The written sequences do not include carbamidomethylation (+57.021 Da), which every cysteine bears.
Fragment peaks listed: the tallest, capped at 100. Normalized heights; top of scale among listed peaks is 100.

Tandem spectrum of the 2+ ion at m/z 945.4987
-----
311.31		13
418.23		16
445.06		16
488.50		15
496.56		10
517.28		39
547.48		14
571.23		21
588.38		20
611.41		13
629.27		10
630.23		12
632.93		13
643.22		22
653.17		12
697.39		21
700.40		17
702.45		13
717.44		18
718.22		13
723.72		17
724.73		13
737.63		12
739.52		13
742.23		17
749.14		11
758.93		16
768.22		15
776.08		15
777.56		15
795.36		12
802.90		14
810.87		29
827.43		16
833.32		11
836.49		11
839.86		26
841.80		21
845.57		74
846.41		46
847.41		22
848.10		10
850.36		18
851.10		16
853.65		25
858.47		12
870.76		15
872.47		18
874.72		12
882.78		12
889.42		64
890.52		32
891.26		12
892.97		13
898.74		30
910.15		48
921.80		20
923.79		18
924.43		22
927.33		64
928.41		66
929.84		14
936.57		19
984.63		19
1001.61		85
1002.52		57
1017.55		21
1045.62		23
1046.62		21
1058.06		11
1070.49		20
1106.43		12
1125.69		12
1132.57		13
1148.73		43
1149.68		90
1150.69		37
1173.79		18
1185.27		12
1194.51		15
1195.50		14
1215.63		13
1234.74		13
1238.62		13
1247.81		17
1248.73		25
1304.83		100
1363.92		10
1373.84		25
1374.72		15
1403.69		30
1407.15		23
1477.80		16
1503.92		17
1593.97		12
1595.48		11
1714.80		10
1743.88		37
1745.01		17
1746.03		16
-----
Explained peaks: 517.28 y4+ | 717.44 y6+ | 845.57 y7+ | 1001.61 y9+ | 1148.73 y10+ | 1247.81 y11+ | 1477.80 y13+ | 739.52 y13++ | 853.65 y15++ | 910.15 y16++ | 643.22 b6+ | 742.23 b7+ | 889.42 b8+ | 1045.62 b10+ | 1173.79 b11+ | 1373.84 b13+ | 1743.88 b16+ | 700.40 y6-NH3+ | 984.63 y9-NH3+ | 928.41 b9-H2O+ | 936.57 parent-H2O++ | 846.41 y7+ 13C | 890.52 b8+ 13C | 1002.52 y9+ 13C | 1374.72 b13+ 13C | 1745.01 b16+ 13C
Top hit: AIIDDDVFGVQTVEQIK
Est. probability: 99%
PTMs: none | Calculated monoisotopic mass: 1888.9782 Da | Mass error: +2.5 ppm | Explained intensity: 39% | Bonds covered: 10 of 16 | Protein: NAD(P)-binding domain-containing protein (KP509_02G093000, A0A8T2VGU6) | Residues: 302-318 | Taxon: Ceratopteris richardii | Measured neutral mass: 1888.983 Da | Stretches of unproven order: I3-D4, G9-V10, T12-V13, E14-I16

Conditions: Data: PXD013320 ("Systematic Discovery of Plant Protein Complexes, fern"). In terms of species, the sample is from Ceratopteris richardii. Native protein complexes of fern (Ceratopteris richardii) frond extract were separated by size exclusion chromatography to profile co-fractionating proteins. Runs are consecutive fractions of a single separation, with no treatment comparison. Protease: trypsin. The spectra were recorded on Orbitrap Fusion. Low-resolution MS/MS; allow 0.5 m/z on fragment masses.